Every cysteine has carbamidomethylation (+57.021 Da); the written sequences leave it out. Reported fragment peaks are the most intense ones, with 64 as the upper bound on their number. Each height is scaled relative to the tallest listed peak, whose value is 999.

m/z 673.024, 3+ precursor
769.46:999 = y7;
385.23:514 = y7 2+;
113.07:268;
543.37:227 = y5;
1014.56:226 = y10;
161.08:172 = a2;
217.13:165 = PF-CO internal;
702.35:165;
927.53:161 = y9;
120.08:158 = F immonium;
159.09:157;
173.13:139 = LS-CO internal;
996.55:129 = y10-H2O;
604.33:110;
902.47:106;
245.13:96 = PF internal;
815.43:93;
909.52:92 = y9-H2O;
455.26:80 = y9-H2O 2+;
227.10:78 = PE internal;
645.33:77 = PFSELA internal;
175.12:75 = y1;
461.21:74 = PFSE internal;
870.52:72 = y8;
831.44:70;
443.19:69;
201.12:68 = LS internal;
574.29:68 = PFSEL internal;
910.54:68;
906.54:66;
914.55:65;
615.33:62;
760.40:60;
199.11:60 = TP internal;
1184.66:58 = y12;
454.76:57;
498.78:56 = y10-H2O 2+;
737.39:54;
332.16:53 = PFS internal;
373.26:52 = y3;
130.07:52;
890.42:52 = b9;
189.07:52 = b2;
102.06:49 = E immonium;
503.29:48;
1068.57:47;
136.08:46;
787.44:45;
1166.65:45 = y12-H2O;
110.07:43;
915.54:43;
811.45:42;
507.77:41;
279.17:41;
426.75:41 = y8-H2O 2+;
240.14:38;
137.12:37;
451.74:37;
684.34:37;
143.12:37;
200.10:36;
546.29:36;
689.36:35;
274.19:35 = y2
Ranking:
1) GMPFSELAGLSGTPEGLVVR (99%)
Modifications: none
Chemical formula: C89H145N23O28S
Monoisotopic mass: 2016.0350 Da
Bonds covered: 11 of 19
Protein match: Superkiller complex protein 2 (SKIC2, Q15477)
Order not fixed by the main ion series: G1-M2, P3-A8, P14-E15, G16-L17

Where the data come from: Sample source (organism): Homo sapiens. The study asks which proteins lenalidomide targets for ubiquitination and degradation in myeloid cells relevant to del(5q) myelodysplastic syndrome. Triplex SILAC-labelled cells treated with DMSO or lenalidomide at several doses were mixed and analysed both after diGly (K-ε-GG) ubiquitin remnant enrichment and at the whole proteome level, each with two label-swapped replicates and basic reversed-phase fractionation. Recorded for this sample: extract: whole proteome; method: triplex SILAC (light/medium/heavy), basic reversed-phase fractionation, Q Exactive; silac mix: light DMSO, medium lenalidomide 1 uM, heavy lenalidomide 10 uM; fraction: 21. The enzyme used for digestion was trypsin. Fragmentation used: HCD.